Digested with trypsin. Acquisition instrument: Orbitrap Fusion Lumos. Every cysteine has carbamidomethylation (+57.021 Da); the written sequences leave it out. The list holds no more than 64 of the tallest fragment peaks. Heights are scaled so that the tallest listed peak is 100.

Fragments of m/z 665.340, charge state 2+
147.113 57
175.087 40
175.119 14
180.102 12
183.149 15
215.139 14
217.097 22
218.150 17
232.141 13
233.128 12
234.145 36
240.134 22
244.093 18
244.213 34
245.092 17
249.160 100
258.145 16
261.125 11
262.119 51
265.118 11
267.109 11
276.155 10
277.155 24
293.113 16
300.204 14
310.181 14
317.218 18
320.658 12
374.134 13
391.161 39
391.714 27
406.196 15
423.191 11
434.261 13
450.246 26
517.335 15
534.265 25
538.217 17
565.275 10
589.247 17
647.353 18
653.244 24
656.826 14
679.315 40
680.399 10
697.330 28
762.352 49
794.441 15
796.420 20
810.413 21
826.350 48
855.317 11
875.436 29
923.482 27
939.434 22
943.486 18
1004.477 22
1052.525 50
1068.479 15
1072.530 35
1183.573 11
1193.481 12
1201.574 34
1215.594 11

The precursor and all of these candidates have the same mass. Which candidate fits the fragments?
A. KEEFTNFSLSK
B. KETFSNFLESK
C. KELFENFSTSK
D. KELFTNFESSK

Pick A, KEEFTNFSLSK.

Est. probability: 95%
What each peak is: 147.113 -> y1, 234.145 -> y2, 240.134 -> b2-H2O, 258.145 -> b2, 434.261 -> y4, 656.826 -> p-NH3++, 796.420 -> y7, 943.486 -> y8, 1072.530 -> y9, 1183.573 -> b10, 1201.574 -> y10
Probably co-isolated: FNEIM(+15.99)NDFAGR (2+, m/z 665.30): 175.119 -> y1, 232.141 -> y2, 262.119 -> b2, 391.161 -> b3, 450.246 -> y4, 565.275 -> y5, 679.315 -> y6, 826.350 -> y7, 939.434 -> y8, 1068.479 -> y9